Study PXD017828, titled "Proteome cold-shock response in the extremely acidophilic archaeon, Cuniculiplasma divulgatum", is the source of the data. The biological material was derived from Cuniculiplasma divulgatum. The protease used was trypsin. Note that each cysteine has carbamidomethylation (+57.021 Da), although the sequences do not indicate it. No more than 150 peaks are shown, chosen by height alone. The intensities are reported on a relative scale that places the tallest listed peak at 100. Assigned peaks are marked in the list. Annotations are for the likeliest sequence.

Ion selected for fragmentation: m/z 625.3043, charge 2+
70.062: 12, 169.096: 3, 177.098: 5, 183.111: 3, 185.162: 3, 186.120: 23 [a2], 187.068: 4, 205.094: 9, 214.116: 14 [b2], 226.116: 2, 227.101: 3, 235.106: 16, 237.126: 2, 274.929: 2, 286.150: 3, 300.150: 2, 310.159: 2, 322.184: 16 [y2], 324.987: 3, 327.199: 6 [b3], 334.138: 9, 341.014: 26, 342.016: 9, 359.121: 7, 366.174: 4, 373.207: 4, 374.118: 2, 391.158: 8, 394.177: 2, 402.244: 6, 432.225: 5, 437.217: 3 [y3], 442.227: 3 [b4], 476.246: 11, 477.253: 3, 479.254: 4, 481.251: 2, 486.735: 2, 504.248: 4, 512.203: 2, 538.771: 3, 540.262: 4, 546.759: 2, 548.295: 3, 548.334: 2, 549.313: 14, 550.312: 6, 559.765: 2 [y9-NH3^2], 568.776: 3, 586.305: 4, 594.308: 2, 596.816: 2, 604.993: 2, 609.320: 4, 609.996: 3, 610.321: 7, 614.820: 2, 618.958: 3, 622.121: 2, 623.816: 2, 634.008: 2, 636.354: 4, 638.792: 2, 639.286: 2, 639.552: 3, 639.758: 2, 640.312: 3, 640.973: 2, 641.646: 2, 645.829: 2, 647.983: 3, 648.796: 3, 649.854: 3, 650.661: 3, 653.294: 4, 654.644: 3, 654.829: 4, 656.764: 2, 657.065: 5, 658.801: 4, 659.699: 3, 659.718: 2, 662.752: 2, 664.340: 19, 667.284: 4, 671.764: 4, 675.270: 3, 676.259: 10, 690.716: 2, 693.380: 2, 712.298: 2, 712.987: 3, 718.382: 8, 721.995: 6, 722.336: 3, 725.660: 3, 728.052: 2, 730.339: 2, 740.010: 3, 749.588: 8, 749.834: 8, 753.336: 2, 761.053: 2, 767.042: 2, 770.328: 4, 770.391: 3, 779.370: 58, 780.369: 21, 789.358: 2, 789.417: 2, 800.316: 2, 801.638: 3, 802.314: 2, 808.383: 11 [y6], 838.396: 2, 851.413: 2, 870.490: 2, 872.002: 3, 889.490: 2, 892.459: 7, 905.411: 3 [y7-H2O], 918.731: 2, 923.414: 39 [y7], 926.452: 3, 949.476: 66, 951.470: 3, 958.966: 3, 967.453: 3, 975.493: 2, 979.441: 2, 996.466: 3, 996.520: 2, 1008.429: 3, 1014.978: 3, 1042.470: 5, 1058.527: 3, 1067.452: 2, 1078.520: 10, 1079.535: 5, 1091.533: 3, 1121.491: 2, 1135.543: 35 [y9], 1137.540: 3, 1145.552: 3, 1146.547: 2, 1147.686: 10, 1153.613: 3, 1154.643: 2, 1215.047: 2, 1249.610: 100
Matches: {"NVIDEEIDFR": "very high, 98%"}
Theoretical neutral mass: 1248.5986 Da; Share of listed intensity explained: 16%; Precursor neutral mass: 1248.594 Da; Order not shown by the fragments: E5-I7, F9-R10